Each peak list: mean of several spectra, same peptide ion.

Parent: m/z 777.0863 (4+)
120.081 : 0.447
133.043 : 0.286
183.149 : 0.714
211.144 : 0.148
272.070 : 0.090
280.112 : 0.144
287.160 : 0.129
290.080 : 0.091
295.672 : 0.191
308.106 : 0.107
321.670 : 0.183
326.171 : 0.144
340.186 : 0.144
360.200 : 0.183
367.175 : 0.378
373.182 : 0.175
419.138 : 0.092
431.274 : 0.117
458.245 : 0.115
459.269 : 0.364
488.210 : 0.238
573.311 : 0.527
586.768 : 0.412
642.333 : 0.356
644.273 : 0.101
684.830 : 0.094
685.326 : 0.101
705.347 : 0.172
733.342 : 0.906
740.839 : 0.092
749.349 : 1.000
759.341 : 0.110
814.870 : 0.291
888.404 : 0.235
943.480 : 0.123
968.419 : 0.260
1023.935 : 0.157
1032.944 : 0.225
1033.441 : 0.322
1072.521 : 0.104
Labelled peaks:
360.200 → b2
459.269 → b3
573.311 → b4
733.342 → b5
943.480 → b7
1072.521 → b8
373.182 → y3-H3PO4
488.210 → y4-H3PO4
586.768 → y10-H3PO4++
749.349 → y13-H3PO4++
814.870 → y14-H3PO4++
888.404 → y15-H3PO4++
968.419 → y16-H3PO4++
1032.944 → y17-H3PO4++
431.274 → a3
705.347 → a5
183.149 → internal PI-CO
211.144 → internal PI
272.070 → internal EC[+57.0215]-H2O
280.112 → internal C[+57.0215]F-CO
290.080 → internal EC[+57.0215]
308.106 → internal C[+57.0215]F
326.171 → internal PLD
340.186 → internal PIE
120.081 → immonium F
133.043 → immonium C(cam)
1033.441 → y17-H3PO4++ 13C
Peptide call: [+144.1021]-TNVNC[+57.0215]PIEC[+57.0215]FMPLDVQADRDDS[+79.9663]RE (0.99)
Chemical formula: C121[13C]3H198N36[15N]O48PS3
Explained intensity: 79%
Cleavages seen: 6 of 23
Source protein: Fibronectin (Fn1, P11276)
Order not fixed by the main ion series: T1-N2, P6-I7, C9-E24

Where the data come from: Sample: Mus musculus. Spectra were acquired by HCD fragmentation.